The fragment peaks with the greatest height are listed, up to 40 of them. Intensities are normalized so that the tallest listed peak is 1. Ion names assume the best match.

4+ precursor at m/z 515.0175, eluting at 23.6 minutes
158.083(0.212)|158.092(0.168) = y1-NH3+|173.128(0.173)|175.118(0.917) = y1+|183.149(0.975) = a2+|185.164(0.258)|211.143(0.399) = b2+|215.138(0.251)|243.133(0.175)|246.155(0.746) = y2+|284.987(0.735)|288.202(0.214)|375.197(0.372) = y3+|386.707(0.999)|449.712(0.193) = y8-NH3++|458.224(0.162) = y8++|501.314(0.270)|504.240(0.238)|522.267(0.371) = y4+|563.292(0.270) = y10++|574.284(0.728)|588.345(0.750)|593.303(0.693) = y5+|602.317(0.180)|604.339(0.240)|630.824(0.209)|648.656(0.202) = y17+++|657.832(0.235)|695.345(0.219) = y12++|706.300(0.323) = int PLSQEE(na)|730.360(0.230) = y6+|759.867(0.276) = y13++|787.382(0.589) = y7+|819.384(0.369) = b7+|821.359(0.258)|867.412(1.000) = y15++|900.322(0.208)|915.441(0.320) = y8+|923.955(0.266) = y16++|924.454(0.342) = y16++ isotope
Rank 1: IPLSQEEIPLQGHAFEAR and a sodium ion in place of a proton (+21.982 Da), position not fixed by the fragments
Assignment confidence: high, 90%
Lower-ranked matches: -
From protein: Methylcrotonoyl-CoA carboxylase subunit alpha, mitochondrial (Mccc1, Q99MR8) | Protein positions: 364-381

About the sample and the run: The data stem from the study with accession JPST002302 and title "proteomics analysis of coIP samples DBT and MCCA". Sample organism: Mus musculus. Sample details: genotype: wild type; treatment: anti-MCCA antibody pull-down. The proteins underwent trypsin digestion. Fragment spectra were generated by HCD and measured on Q Exactive.